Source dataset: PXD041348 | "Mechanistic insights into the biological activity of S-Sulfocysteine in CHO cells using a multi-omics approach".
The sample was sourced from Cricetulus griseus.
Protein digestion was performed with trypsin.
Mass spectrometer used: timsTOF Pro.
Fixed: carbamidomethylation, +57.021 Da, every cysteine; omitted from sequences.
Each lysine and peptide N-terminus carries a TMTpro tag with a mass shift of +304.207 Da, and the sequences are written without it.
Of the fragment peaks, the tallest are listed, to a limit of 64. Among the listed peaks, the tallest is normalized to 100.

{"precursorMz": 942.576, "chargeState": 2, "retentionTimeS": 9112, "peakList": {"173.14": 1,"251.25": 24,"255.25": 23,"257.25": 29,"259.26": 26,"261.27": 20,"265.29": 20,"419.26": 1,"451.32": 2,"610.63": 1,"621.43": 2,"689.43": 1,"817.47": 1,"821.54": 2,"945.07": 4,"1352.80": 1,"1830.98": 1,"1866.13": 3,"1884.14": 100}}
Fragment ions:
precursor: 1884.14
y1: 451.32
y5: 821.54
y3: 621.43
y10: 1352.80
b1: 419.26
b5: 817.47
ID: NIGVEVFSLGIK
Confidence: highly likely
Chemical formula: C75[13C]14H148N16[15N]4O23
Backbone bonds with an ion: 6 of 11
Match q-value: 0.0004
Neutral mass: 1883.137 Da
Residues the ladder does not order: G3-E5, V6-F7, S8-L9, G10-I11